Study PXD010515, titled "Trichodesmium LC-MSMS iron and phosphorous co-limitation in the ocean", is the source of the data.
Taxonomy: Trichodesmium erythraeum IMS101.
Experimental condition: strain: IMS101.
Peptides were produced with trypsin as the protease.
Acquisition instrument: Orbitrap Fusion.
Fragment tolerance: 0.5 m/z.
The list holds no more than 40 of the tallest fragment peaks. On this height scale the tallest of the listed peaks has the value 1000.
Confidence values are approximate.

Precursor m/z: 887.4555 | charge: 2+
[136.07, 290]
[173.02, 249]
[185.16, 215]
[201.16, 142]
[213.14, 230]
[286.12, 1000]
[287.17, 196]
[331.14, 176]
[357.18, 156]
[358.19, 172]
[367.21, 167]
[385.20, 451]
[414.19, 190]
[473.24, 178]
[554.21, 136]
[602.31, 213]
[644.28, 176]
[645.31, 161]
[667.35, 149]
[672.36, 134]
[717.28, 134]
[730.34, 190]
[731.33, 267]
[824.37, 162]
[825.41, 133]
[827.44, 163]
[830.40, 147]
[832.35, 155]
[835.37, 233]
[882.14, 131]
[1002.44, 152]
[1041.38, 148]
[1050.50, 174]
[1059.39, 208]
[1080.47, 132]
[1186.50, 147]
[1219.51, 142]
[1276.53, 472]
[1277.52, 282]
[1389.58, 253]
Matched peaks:
y3: 331.14
y6: 602.31
y7: 717.28
y8: 832.35
y10: 1002.44
y11: 1059.39
y12: 1219.51
y13: 1276.53
y14: 1389.58
b2: 173.02
b3: 286.12
b4: 385.20
y2-NH3: 201.16
y11-H2O: 1041.38
b4-H2O: 367.21
a4: 357.18
y13+i: 1277.52
Call: TALVIGC[Carbamidomethyl]GLGDDAEALAK
ID confidence: confident
Bond coverage: 11 of 17 | Protein: Methyltransferase type 12 (Tery_3813, Q10Y16) | Residues: 69-86